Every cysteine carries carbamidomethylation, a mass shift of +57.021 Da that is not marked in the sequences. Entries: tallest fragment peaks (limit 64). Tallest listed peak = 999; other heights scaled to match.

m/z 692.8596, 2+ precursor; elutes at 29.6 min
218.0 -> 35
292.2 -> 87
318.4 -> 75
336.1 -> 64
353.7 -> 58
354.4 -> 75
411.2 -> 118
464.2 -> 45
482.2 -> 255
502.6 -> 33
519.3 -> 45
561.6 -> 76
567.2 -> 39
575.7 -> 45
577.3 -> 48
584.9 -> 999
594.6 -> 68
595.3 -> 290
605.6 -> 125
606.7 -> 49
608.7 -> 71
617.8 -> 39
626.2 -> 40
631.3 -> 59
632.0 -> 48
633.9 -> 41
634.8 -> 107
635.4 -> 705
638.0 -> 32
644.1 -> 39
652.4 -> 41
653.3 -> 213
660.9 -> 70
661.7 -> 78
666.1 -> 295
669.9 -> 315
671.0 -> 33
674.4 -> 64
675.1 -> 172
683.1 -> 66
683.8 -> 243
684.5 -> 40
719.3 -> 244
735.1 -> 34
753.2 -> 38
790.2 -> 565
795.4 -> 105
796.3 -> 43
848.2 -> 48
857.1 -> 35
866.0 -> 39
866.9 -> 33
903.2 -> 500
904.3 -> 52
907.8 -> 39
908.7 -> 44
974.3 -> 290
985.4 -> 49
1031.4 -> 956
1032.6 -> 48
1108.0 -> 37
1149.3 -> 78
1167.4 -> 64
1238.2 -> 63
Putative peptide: DTHGALASLS[Formyl]SVAK (0.45); or DTHGALASLSS[Formyl]VAK (0.45)
Protein's organism: Trichococcus patagoniensis; Measured neutral mass: 1383.705 Da
Peak annotations, taking the likeliest candidate:
| m/z | ion |
|---|---|
| 218.0 | y_2 |
| 519.3 | y_5 |
| 632.0 | y_6 |
| 719.3 | y_7 |
| 790.2 | y_8 |
| 903.2 | y_9 |
| 974.3 | y_10 |
| 1031.4 | y_11 |
| 584.9 | y_12++ |
| 635.4 | y_13++ |
| 411.2 | b_4 |
| 482.2 | b_5 |
| 595.3 | b_6 |
| 666.1 | b_7 |
| 753.2 | b_8 |
| 1167.4 | b_12 |
| 336.1 | b_3-H2O |
| 464.2 | b_5-H2O |
| 577.3 | b_6-H2O |
| 735.1 | b_8-H2O |
| 848.2 | b_9-H2O |
| 1149.3 | b_12-H2O |
| 567.2 | a_6 |
| 683.8 | p-H2O++ |
| 904.3 | y_9 iso1 |

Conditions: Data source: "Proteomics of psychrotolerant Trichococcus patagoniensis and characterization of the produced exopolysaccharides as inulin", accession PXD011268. In terms of species, the sample is from Trichococcus patagoniensis. Sample details: strain: DSM 18806T; material: cells; treatment: growth at 30 °C; extract: French press lysate, in-gel tryptic digest; fraction: gel slice a. Protease: trypsin. Acquisition: CID on LTQ Orbitrap. Fragments were measured at unit resolution, so match them within 0.5 m/z.